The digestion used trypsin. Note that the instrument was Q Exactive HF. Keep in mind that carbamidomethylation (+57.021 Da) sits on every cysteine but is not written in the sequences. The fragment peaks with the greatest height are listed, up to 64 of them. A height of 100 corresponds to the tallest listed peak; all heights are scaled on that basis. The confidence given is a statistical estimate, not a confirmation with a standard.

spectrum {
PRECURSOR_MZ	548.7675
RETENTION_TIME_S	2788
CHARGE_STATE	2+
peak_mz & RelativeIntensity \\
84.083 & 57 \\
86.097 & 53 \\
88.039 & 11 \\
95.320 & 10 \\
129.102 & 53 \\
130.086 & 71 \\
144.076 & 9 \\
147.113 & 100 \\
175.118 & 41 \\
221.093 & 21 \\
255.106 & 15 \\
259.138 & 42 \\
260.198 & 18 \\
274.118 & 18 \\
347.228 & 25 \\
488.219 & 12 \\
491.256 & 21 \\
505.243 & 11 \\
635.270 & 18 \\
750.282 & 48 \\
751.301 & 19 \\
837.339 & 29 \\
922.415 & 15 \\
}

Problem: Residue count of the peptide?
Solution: 9 residues in total.

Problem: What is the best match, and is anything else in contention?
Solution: DRESFDSLK 99%

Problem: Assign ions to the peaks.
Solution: 147.113 -> y1, 260.198 -> y2, 347.228 -> y3, 491.256 -> y8²⁺, 837.339 -> b7, 129.102 -> y1-H2O, 130.086 -> y1-NH3, 255.106 -> b2-NH3, 88.039 -> a1, 86.097 -> imm. L/I